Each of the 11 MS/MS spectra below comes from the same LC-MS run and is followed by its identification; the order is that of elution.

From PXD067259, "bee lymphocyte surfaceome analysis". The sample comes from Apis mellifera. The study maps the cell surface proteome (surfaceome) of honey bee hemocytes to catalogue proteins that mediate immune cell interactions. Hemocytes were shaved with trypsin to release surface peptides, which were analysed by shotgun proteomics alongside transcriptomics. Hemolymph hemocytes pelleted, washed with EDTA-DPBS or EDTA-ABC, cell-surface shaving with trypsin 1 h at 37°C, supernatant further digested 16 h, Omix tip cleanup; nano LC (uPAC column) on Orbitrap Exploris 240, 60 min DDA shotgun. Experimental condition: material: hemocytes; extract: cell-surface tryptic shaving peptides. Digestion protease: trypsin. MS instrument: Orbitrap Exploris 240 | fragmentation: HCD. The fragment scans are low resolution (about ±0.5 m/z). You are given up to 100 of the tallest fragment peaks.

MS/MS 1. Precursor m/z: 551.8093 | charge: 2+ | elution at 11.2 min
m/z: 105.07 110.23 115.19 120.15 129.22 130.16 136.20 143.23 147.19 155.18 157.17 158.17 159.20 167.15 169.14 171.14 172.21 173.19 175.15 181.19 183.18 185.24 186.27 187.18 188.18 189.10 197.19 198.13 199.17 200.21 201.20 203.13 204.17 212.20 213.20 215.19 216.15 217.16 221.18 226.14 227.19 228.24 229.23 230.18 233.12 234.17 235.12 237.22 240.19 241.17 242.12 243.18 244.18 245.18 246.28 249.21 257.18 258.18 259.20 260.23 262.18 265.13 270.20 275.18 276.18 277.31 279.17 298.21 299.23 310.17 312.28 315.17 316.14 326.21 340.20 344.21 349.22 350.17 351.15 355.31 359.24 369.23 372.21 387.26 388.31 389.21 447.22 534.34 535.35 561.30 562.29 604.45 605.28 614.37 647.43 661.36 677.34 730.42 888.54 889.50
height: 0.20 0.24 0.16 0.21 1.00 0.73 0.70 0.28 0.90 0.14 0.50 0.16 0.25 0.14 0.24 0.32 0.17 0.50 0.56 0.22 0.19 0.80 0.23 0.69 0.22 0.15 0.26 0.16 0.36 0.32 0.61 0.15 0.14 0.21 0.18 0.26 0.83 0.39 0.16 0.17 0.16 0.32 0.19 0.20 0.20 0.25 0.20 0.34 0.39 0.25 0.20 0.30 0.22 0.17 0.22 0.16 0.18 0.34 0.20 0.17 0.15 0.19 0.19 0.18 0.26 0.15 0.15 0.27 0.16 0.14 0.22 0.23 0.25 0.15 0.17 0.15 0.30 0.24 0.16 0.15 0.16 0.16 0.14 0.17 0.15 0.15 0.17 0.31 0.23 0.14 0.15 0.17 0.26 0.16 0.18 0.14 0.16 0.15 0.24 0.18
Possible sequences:
* KEGDSLIVNK 0.90
Calculated mass: 1101.6030 Da
Matched intensity: 14%
Cleavages seen: 3 of 9
Species: Apis mellifera
Measured neutral mass: 1101.604 Da
Ion assignments: 129.22 -> y(1)-18, 147.19 -> y(1), 240.19 -> b(2)-18, 258.18 -> b(2), 243.18 -> y(2)-18, 298.21 -> b(3)-17, 315.17 -> b(3), 230.18 -> a(2)

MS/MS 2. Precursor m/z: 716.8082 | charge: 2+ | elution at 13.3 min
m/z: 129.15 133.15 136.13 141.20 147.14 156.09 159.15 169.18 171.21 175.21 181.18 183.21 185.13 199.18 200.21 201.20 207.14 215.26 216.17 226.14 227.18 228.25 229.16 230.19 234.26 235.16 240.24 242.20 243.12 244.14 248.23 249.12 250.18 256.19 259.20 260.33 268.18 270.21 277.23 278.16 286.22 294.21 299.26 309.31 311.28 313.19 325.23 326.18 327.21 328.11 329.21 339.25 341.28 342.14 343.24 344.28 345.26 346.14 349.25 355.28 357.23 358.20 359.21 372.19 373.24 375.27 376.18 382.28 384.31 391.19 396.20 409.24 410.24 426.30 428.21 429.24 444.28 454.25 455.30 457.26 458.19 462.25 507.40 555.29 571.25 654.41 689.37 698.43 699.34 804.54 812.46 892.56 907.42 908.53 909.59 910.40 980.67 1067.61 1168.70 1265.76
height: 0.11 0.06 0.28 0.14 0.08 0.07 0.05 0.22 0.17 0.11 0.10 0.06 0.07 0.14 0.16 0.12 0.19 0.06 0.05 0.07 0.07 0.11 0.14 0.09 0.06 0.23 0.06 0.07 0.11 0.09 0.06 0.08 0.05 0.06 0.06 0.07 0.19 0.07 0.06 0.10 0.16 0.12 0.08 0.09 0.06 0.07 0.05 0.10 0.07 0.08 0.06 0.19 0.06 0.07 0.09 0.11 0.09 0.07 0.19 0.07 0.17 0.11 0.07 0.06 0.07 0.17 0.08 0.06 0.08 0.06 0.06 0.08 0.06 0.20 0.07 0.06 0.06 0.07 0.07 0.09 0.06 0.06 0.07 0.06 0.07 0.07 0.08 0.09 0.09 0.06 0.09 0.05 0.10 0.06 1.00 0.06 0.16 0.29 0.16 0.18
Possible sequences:
* AYNIAM(ox)GDTADM(ox)K 0.90
Calculated mass: 1431.6010 Da
Matched intensity: 14%
Cleavages seen: 5 of 12
Species: Apis mellifera
Measured neutral mass: 1431.602 Da
Ion assignments: 136.13 -> immonium Y, 235.16 -> b(2), 349.25 -> b(3), 207.14 -> a(2), 294.21 -> y(2), 129.15 -> y(1)-18, 147.14 -> y(1), 409.24 -> y(3), 277.23 -> y(2)-17, 444.28 -> b(4)-18, 391.19 -> y(3)-18

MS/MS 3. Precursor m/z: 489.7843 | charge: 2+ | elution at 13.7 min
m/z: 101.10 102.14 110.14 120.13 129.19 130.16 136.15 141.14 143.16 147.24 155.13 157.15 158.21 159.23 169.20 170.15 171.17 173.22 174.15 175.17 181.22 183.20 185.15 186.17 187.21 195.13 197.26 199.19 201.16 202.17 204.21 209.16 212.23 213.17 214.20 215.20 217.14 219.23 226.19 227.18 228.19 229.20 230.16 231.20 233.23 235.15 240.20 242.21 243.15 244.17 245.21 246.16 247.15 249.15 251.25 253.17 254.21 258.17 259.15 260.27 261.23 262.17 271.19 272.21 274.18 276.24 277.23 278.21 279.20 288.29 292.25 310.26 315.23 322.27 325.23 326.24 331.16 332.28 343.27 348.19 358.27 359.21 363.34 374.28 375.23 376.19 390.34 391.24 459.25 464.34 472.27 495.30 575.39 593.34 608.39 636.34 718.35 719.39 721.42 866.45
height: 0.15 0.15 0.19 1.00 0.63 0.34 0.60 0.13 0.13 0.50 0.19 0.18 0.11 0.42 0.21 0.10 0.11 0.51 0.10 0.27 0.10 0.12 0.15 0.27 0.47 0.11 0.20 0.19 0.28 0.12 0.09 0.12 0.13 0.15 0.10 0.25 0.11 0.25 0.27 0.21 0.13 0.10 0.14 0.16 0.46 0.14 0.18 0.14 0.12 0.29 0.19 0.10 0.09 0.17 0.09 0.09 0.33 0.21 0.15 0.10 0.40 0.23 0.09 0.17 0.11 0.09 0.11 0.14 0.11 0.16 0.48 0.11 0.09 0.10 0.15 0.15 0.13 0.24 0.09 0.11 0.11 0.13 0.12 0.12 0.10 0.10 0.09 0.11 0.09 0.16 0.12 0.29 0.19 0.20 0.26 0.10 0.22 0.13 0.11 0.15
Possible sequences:
* VGTIIYANK 0.95
Calculated mass: 977.5546 Da
Matched intensity: 21%
Cleavages seen: 7 of 8
Species: Apis mellifera
Measured neutral mass: 977.554 Da
Ion assignments: 129.19 -> a(2), 136.15 -> immonium Y, 147.24 -> y(1), 261.23 -> y(2), 495.30 -> y(4), 244.17 -> y(2)-17, 608.39 -> y(5), 332.28 -> y(3), 258.17 -> b(3), 157.15 -> b(2), 240.20 -> b(3)-18, 230.16 -> a(3), 721.42 -> y(6), 315.23 -> y(3)-17

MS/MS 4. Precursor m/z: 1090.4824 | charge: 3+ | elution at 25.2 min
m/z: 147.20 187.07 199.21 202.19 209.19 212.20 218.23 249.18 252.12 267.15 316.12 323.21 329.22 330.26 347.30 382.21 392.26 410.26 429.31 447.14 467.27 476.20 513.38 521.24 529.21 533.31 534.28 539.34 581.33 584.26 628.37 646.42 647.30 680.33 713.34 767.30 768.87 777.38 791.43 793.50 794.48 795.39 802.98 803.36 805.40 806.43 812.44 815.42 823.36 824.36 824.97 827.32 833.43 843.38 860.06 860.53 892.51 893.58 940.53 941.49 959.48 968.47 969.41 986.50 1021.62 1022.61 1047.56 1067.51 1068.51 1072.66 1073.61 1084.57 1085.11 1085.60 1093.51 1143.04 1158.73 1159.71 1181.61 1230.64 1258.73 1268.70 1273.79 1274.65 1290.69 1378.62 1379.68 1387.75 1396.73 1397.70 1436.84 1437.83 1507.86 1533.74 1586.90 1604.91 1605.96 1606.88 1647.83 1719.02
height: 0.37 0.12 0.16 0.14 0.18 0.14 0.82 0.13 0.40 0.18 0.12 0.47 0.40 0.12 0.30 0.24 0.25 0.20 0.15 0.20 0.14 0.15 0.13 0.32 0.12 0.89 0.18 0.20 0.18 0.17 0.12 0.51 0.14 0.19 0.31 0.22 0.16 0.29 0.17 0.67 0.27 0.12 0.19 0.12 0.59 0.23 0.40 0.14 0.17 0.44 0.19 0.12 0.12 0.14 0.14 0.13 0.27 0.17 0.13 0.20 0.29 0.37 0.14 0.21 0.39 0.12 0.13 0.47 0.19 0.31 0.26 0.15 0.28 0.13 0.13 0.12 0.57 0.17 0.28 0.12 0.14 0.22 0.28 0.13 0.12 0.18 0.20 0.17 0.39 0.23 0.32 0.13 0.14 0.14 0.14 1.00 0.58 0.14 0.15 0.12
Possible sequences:
* EPNSEEHYVNSQHNPAYDHEVFLGEEAK 0.99
Calculated mass: 3268.4334 Da
Matched intensity: 55%
Cleavages seen: 17 of 27
Species: Apis mellifera
Measured neutral mass: 3268.425 Da
Ion assignments: 1604.91 -> y(14), 533.31 -> y(5), 218.23 -> y(2), 793.50 -> y(7), 805.40 -> b(7)-18, 1605.96 -> y(14) M+1, 1158.73 -> y(10), 646.42 -> y(6), 323.21 -> b(3)-18, 1067.51 -> b(9)-18, 1021.62 -> y(9), 1396.73 -> b(12)-18, 147.20 -> y(1), 968.47 -> b(8)-18, 1436.84 -> y(12), 347.30 -> y(3), 1273.79 -> y(11), 1181.61 -> b(10)-18, 892.51 -> y(8), 794.48 -> y(7) M+1, 1268.70 -> b(11)-18, 986.50 -> b(8), 539.34 -> b(5)-18, 410.26 -> b(4)-18, 802.98 -> y(14)^2, 209.19 -> b(2)-18, 534.28 -> y(5) M+1, 893.58 -> y(8) M+1, 823.36 -> b(7), 1159.71 -> y(10) M+1, 199.21 -> a(2), 476.20 -> y(4), 1507.86 -> y(13), 860.06 -> y(15)^2, 647.30 -> y(6) M+1, 1533.74 -> b(13)-18, 1274.65 -> y(11) M+1, 1437.83 -> y(12) M+1, 1047.56 -> b(18)-18^2 or y(27)^3, 1022.61 -> y(9) M+1, 1719.02 -> y(15), 628.37 -> y(6)-18, 833.43 -> b(14)^2

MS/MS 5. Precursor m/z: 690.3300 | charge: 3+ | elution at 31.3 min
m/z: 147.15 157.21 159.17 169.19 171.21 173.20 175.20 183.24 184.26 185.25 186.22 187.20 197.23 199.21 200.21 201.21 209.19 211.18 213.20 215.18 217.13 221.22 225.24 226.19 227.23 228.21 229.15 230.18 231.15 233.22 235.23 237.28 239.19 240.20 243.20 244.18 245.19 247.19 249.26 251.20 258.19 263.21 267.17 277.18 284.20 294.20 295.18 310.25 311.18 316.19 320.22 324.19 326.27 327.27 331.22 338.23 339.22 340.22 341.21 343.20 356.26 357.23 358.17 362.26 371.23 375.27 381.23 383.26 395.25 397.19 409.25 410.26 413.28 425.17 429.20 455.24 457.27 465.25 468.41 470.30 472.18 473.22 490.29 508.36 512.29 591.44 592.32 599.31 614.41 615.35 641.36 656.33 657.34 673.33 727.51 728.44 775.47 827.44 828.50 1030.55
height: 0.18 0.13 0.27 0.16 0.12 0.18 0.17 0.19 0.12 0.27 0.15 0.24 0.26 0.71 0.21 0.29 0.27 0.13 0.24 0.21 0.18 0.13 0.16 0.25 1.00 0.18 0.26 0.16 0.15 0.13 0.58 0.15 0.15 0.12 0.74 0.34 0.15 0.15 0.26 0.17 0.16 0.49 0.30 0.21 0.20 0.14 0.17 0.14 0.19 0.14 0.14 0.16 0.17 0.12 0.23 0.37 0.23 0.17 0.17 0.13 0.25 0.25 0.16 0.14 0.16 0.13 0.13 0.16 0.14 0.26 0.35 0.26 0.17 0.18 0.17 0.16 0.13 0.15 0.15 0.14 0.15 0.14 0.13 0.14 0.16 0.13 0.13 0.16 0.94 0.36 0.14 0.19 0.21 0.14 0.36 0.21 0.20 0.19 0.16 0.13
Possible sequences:
* NQINENNVISTSVHEEEI 0.90
Calculated mass: 2067.9709 Da
Matched intensity: 15%
Cleavages seen: 8 of 17
Species: Apis mellifera
Measured neutral mass: 2067.968 Da
Ion assignments: 614.41 -> b(11)^2, 243.20 -> b(2), 338.23 -> b(3)-18, 356.26 -> b(3), 215.18 -> a(2), 827.44 -> b(7), 656.33 -> y(5), 599.31 -> b(5), 470.30 -> b(4), 1030.55 -> y(9)

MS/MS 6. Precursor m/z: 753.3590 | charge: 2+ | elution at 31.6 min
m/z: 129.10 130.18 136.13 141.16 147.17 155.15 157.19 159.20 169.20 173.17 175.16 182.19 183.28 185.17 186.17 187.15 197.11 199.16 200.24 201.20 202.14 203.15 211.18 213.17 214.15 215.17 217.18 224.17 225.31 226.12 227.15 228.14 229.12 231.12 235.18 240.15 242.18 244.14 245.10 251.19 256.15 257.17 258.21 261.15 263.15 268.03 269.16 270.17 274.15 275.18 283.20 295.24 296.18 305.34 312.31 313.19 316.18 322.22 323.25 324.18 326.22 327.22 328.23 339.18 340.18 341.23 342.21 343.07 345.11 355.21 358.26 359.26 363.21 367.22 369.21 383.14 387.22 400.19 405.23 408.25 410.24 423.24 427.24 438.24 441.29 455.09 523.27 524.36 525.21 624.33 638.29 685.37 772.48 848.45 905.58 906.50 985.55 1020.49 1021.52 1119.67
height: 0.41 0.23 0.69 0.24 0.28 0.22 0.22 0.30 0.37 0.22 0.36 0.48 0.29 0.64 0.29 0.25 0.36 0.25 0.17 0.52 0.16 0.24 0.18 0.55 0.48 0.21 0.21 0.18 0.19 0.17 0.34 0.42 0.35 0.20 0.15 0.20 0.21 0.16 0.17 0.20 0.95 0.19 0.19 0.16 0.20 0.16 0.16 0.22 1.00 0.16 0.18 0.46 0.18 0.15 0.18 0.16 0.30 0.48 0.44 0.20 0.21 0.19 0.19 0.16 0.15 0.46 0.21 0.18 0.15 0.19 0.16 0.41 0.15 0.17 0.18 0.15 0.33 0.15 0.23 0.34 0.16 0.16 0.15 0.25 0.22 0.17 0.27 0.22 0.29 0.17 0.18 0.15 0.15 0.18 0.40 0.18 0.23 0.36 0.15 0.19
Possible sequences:
* ASDLVDGPLDDNFK 0.98
Calculated mass: 1504.7046 Da
Matched intensity: 24%
Cleavages seen: 10 of 13
Species: Apis mellifera
Measured neutral mass: 1504.703 Da
Ion assignments: 274.15 -> b(3), 256.15 -> b(3)-18, 129.10 -> y(1)-18, 359.26 -> a(4), 905.58 -> y(8), 1020.49 -> y(9), 408.25 -> y(3), 387.22 -> b(4), 159.20 -> b(2), 147.17 -> y(1), 523.27 -> y(4), 141.16 -> b(2)-18, 1119.67 -> y(10), 369.21 -> b(4)-18, 906.50 -> y(8) M+1, 848.45 -> y(7), 638.29 -> y(5), 1021.52 -> y(9) M+1

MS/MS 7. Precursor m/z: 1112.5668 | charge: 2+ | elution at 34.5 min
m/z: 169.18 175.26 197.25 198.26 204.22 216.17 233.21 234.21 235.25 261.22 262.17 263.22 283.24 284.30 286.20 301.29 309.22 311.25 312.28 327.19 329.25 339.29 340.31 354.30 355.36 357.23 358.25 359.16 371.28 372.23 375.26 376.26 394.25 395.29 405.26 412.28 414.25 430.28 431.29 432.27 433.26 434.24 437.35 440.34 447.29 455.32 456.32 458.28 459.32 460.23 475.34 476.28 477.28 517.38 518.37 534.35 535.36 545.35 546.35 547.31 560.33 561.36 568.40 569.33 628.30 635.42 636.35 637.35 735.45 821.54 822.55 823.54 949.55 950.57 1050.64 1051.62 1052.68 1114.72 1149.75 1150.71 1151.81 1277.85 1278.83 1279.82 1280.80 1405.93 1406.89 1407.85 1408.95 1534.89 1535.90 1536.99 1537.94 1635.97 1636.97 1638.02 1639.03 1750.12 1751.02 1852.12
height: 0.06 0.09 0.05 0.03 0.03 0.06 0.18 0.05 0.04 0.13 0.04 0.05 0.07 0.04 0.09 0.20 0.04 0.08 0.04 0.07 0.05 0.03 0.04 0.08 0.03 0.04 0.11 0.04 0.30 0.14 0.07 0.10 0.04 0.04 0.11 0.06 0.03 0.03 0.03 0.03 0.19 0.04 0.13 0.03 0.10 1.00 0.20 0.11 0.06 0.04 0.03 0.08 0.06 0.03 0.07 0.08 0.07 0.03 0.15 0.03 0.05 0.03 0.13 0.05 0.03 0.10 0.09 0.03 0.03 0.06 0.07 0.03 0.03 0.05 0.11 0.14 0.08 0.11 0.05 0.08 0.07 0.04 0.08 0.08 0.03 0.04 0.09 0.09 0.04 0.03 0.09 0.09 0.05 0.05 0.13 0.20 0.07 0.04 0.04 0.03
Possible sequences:
* M(ox)INTLTEQQVTQSVTYPVR 0.99
Calculated mass: 2223.1205 Da
Matched intensity: 23%
Cleavages seen: 15 of 18
Species: Apis mellifera
Measured neutral mass: 2223.119 Da
Ion assignments: 371.28 -> y(3), 233.21 -> a(2), 261.22 -> b(2), 1050.64 -> y(9), 358.25 -> b(3)-17, 458.28 -> b(4)-18, 635.42 -> y(5), 175.26 -> y(1), 354.30 -> y(3)-17, 534.35 -> y(4), 476.28 -> b(4), 375.26 -> b(3), 821.54 -> y(7), 1149.75 -> y(10), 1635.97 -> y(14), 357.23 -> b(3)-18, 1277.85 -> y(11), 359.16 -> b(3)-17 M+1, 1405.93 -> y(12), 1534.89 -> y(13), 517.38 -> y(4)-17, 355.36 -> y(3)-17 M+1, 949.55 -> y(8)

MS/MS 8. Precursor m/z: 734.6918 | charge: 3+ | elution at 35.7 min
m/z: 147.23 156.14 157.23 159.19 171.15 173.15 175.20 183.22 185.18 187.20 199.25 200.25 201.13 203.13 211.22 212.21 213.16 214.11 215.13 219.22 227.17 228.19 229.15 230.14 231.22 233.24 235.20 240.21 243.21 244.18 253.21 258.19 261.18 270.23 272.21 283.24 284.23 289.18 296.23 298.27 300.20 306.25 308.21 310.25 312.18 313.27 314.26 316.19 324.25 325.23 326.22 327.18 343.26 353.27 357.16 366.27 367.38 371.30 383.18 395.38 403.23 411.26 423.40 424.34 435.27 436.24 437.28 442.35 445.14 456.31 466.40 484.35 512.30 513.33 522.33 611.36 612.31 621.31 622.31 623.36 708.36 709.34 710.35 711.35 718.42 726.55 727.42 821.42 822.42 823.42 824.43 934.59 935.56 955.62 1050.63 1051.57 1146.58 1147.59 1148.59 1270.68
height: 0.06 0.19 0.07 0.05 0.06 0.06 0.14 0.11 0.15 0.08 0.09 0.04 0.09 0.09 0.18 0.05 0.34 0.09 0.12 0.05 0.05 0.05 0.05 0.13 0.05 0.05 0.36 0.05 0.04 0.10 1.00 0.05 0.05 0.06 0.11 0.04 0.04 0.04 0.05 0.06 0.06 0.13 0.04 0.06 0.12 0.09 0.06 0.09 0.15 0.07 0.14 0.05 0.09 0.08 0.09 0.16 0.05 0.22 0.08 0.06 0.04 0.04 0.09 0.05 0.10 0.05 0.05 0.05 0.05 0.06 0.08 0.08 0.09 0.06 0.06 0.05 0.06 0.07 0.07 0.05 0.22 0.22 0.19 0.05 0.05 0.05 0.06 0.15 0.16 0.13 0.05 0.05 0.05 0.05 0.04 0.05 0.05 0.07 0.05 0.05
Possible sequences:
* TKPDVAEVDTPDILSADEMR 0.99
Calculated mass: 2201.0522 Da
Matched intensity: 21%
Cleavages seen: 13 of 19
Species: Apis mellifera
Measured neutral mass: 2201.054 Da
Ion assignments: 213.16 -> b(2)-17, 708.36 -> y(6), 371.30 -> b(7)^2, 822.42 -> b(8)-18 or y(15)-18^2, 821.42 -> y(7), 175.20 -> y(1), 230.14 -> b(2), 306.25 -> y(2), 435.27 -> y(3), 621.31 -> y(5), 612.31 -> b(6), 310.25 -> b(3)-17, 934.59 -> y(8), 442.35 -> b(4), 1146.58 -> y(10), 955.62 -> b(9), 289.18 -> y(2)-17

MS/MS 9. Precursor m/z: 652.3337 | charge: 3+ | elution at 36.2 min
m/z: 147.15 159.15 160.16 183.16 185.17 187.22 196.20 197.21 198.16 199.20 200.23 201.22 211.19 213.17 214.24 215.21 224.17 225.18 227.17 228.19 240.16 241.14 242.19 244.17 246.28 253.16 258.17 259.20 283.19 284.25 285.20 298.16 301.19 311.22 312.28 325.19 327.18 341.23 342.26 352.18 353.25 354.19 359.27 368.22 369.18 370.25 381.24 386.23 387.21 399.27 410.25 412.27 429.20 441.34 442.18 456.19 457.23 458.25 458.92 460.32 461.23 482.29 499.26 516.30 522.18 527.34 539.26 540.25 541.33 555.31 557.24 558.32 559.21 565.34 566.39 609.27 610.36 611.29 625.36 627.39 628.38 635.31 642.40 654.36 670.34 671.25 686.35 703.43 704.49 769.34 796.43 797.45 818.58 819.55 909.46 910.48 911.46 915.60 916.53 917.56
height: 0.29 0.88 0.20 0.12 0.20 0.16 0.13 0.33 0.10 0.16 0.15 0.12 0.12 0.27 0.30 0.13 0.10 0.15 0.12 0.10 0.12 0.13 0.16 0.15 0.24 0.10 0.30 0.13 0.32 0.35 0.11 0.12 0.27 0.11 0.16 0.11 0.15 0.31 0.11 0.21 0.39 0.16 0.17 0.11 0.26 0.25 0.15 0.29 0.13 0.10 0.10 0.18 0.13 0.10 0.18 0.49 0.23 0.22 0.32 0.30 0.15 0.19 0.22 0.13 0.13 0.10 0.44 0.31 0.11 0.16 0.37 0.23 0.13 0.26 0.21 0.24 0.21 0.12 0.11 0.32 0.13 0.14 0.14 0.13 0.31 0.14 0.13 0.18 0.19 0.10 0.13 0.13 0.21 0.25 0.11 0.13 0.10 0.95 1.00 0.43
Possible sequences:
* QIQEQWNIPDQDTIVK 0.99
Calculated mass: 1953.9796 Da
Matched intensity: 24%
Cleavages seen: 10 of 15
Measured neutral mass: 1953.979 Da
Ion assignments: 915.60 -> y(8), 159.15 -> immonium W, 353.25 -> b(3)-17, 627.39 -> b(5), 341.23 -> y(3)-18, 460.32 -> y(4), 214.24 -> a(2), 147.15 -> y(1), 246.28 -> y(2), 499.26 -> b(4), 818.58 -> y(7), 703.43 -> y(6), 359.27 -> y(3), 242.19 -> b(2), 628.38 -> b(5) M+1

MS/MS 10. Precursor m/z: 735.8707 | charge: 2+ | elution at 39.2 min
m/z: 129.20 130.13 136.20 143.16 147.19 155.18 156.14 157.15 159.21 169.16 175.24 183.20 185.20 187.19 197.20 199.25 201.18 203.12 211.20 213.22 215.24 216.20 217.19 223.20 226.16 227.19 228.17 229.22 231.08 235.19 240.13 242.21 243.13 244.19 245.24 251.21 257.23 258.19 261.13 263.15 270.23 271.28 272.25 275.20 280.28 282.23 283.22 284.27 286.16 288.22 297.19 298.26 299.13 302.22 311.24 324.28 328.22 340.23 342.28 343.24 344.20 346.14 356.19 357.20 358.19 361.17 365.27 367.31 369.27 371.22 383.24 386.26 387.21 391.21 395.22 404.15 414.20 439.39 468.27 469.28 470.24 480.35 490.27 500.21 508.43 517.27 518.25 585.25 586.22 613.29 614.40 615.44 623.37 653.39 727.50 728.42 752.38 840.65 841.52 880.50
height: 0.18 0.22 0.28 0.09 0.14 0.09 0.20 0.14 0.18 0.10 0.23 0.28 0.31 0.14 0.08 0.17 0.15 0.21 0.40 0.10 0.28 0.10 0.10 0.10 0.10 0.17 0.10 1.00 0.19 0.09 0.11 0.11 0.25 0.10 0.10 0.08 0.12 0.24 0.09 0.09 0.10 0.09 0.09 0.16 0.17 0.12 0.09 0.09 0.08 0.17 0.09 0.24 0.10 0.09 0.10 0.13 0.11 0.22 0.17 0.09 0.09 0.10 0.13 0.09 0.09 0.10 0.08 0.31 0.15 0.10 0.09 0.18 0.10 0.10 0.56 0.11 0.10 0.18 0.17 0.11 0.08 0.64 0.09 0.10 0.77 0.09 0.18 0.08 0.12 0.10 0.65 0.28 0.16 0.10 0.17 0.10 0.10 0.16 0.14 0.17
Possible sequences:
* DDDDGILLPLEQK 0.99
Calculated mass: 1469.7250 Da
Matched intensity: 17%
Cleavages seen: 10 of 12
Species: Apis mellifera
Measured neutral mass: 1469.727 Da
Ion assignments: 614.40 -> y(5), 615.44 -> y(5) M+1, 203.12 -> a(2), 231.08 -> b(2), 518.25 -> b(5), 727.50 -> y(6), 840.65 -> y(7), 275.20 -> y(2), 147.19 -> y(1), 257.23 -> y(2)-18, 404.15 -> y(3), 346.14 -> b(3), 500.21 -> b(5)-18 or y(4)-17, 728.42 -> y(6) M+1, 613.29 -> b(6)-18, 517.27 -> y(4)

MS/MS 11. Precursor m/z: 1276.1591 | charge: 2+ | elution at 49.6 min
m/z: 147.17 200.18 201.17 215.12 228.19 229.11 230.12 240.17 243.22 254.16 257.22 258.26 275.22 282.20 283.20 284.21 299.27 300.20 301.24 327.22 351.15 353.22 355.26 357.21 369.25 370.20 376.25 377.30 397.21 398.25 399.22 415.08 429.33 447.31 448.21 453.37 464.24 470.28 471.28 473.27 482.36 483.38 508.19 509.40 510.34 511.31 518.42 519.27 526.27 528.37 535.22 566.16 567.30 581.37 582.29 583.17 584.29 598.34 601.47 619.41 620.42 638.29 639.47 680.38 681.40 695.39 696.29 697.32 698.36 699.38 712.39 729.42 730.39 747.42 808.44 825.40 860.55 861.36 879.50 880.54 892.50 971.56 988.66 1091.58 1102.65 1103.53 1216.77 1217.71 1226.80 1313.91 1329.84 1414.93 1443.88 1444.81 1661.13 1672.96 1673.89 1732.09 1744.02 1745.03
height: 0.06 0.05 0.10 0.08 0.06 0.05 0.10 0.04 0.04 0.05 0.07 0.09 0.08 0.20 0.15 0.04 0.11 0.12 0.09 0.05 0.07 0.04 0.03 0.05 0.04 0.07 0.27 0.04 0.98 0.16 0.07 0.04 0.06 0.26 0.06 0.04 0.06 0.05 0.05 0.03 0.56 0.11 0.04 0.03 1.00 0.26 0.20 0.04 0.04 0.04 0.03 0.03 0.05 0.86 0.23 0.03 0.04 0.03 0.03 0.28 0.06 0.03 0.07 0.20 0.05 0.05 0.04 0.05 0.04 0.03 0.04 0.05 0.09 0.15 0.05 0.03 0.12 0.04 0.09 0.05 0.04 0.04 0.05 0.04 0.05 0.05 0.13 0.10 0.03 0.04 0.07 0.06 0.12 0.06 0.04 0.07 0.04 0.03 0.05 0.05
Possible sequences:
* (pyro)-QAVDIAVQATQNLNNQLQTAATQK 0.99
Calculated mass: 2550.3038 Da
Matched intensity: 73%
Cleavages seen: 20 of 23
Species: Apis mellifera
Measured neutral mass: 2550.304 Da
Ion assignments: 510.34 -> b(5), 397.21 -> b(4), 581.37 -> b(6), 482.36 -> a(5), 619.41 -> y(6), 376.25 -> y(3), 447.31 -> y(4), 511.31 -> b(5) M+1, 582.29 -> b(6) M+1, 680.38 -> b(7), 282.20 -> b(3), 518.42 -> y(5), 398.25 -> b(4) M+1, 747.42 -> y(7), 1216.77 -> y(11), 1443.88 -> y(13), 860.55 -> y(8), 1217.71 -> y(11) M+1, 258.26 -> y(2)-17, 730.39 -> y(7)-17, 879.50 -> b(9), 275.22 -> y(2), 1329.84 -> y(12), 257.22 -> y(2)-18, 1672.96 -> y(15), 448.21 -> y(4) M+1, 620.42 -> y(6) M+1, 1444.81 -> y(13) M+1, 429.33 -> y(4)-18, 147.17 -> y(1), 808.44 -> b(8), 729.42 -> y(7)-18, 1102.65 -> y(10), 1745.03 -> y(16) M+1, 254.16 -> a(3), 880.54 -> b(9) M+1, 988.66 -> y(9), 681.40 -> b(7) M+1, 1744.02 -> y(16), 369.25 -> a(4), 971.56 -> y(9)-17, 519.27 -> y(5) M+1, 1091.58 -> b(11)-17, 377.30 -> y(3) M+1, 861.36 -> y(8) M+1, 601.47 -> y(6)-18